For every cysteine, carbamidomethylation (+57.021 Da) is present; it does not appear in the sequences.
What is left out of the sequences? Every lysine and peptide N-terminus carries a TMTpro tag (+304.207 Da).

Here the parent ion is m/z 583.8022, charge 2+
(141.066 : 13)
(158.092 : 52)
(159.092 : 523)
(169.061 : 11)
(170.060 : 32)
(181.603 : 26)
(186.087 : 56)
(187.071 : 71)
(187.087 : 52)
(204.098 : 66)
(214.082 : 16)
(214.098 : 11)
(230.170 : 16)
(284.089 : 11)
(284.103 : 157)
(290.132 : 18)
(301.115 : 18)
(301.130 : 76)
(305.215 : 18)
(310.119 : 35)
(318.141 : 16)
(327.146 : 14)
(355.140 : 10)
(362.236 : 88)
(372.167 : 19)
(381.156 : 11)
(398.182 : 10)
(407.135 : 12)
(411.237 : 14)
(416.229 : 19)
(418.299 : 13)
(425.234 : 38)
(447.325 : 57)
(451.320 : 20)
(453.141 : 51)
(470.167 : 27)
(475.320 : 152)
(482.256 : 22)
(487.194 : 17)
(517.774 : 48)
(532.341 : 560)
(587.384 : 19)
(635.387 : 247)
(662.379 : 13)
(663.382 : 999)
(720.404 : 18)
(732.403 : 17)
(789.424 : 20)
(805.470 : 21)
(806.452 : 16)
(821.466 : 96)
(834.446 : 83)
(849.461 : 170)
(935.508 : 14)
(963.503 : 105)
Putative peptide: GIGMWNAN
Estimated probability: 99%
PTMs: only the fixed ones | Molecular formula: C45[13C]7H80N12[15N]2O14S | From protein: Di-N-acetylchitobiase (Ctbs, Q8R242) | Taxon: Mus musculus | Termini: one end was not made by the enzyme
Peaks accounted for: immonium W (159.092); y2-H2O+ (186.087); y2-NH3+ (187.071); y2+ (204.098); y3-NH3+ (301.115); internal WN (301.130); tag ion (305.215); y3+ (318.141); b1+ (362.236); internal WNA (372.167); a2+ (447.325); b2+ (475.320); y4-NH3+ (487.194); b3+ (532.341); a4+ (635.387); b4+ (663.382); a5+ (821.466); b5+ (849.461); a6+ (935.508); b6+ (963.503)

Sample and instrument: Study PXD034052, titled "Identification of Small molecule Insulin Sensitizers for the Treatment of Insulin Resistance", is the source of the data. The sample was taken from Mus musculus. Sample details: multiplex: pooled TMTpro-16plex channels of mixed experimental conditions. Digestion protease: trypsin. Instrument: Orbitrap Eclipse (fragmentation by HCD).